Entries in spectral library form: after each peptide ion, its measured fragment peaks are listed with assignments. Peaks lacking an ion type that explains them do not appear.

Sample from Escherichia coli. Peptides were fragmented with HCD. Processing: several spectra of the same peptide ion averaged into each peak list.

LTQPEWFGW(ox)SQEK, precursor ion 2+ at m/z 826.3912
120.081 : 52.1 "imm. F"
129.102 : 50.1 "y1-H2O"
130.086 : 23.3 "y1-NH3"
147.113 : 35.8 "y1"
159.092 : 31.6 "imm. W"
187.144 : 29.0 "a2"
197.128 : 100.0 "b2-H2O"
199.107 : 30.7 "int. PE-CO"
209.092 : 14.4 "int. PE-H2O"
212.103 : 23.3 "int. TQ-H2O"
215.139 : 30.9 "b2"
216.098 : 16.4 "int. SQ"
226.118 : 13.0 "int. QP"
227.102 : 47.0 "int. PE"
230.113 : 21.2 "int. TQ"
258.144 : 28.2 "y2-H2O"
276.156 : 18.9 "y2"
325.187 : 50.2 "b3-H2O"
345.142 : 13.4 "int. SQE"
386.203 : 14.4 "y3-H2O"
387.188 : 21.5 "y3-NH3"
404.214 : 13.8 "y3"
491.246 : 72.8 "y4"
675.312 : 17.6 "y5-H2O"
710.318 : 22.2 "y11-H2O 2+"
750.341 : 37.3 "y6"
897.410 : 27.9 "y7"
1083.496 : 27.2 "y8"
1291.568 : 41.6 "y10-H2O"
1309.581 : 81.2 "y10"
ID confidence: 0.95
Runners-up: LTQPEW(ox)FGWSQEK (0.05)

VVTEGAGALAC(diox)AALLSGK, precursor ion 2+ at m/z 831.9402
129.102 : 24.5 "y1-H2O"
147.113 : 19.0 "y1"
171.149 : 100.0 "a2"
186.087 : 11.1 "int. GAG"
186.124 : 15.6 "y2-H2O"
199.144 : 83.2 "b2"
204.134 : 34.7 "y2"
242.150 : 8.4 "int. GAL"
257.125 : 8.1 "int. GAGA"
270.108 : 8.6 "int. TEG-H2O"
282.181 : 27.4 "b3-H2O"
288.119 : 54.4 "int. TEG"
291.167 : 78.3 "y3"
300.192 : 26.2 "b3"
359.156 : 23.5 "int. TEGA"
387.187 : 11.3 "int. VTEG"
404.251 : 56.2 "y4"
517.335 : 38.9 "y5"
539.284 : 9.9 "b6-H2O"
588.370 : 30.7 "y6"
659.411 : 25.6 "y7"
667.341 : 7.9 "b8-H2O"
ID confidence: 0.98

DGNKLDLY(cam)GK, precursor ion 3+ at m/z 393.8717
84.081 : 26.8 "imm. K-NH3"
86.097 : 100.0 "imm. L/I"
87.056 : 3.9 "imm. N"
88.040 : 19.1 "a1"
129.102 : 39.2 "y1-H2O"
130.086 : 9.7 "y1-NH3"
136.076 : 15.2 "imm. Y"
145.061 : 6.5 "a2"
147.113 : 17.3 "y1"
173.056 : 3.1 "b2"
186.123 : 10.9 "y2-H2O"
204.134 : 28.8 "y2"
391.192 : 2.7 "int. LY(cam)G"
424.218 : 29.3 "y3"
447.258 : 3.2 "y7 2+"
510.266 : 3.0 "b5-H2O"
528.276 : 3.8 "b5"
537.303 : 6.1 "y4"
643.302 : 4.4 "b6"
652.328 : 7.7 "y5"
765.412 : 3.7 "y6"
ID confidence: 0.99

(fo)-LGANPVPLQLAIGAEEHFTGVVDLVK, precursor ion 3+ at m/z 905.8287
197.129 : 25.7 "int. PV"
199.108 : 73.5 "b2"
211.144 : 20.8 "int. PL"
212.103 : 14.8 "int. NP"
229.118 : 5.8 "int. DL"
242.150 : 54.5 "a3"
243.109 : 20.1 "int. GAN"
246.181 : 15.7 "y2"
311.171 : 21.4 "int. NPV"
313.187 : 13.7 "int. QLA"
314.171 : 60.6 "int. VVD"
339.203 : 100.0 "int. PLQ"
359.266 : 17.0 "y3"
366.177 : 47.8 "b4-H2O"
384.188 : 62.8 "b4"
452.288 : 38.0 "int. PLQL"
474.292 : 17.5 "y4"
481.240 : 33.1 "b5"
523.325 : 59.1 "int. PLQLA"
563.282 : 16.4 "b6-NH3"
573.361 : 13.9 "y5"
636.408 : 29.9 "int. PLQLAI"
729.451 : 13.1 "y7"
750.891 : 16.0 "y14 2+"
830.503 : 21.9 "y8"
842.950 : 16.9 "y16 2+"
899.493 : 18.9 "y17 2+"
955.005 : 13.1 "y18-NH3 2+"
977.573 : 18.0 "y9"
1068.593 : 90.1 "y20 2+"
1114.633 : 17.7 "y10"
1243.674 : 11.0 "y11"
1355.691 : 10.3 "y12-NH3"
1372.708 : 13.4 "y12"
1500.770 : 57.7 "y14"
1613.857 : 23.6 "y15"
1684.895 : 20.0 "y16"
ID confidence: 0.99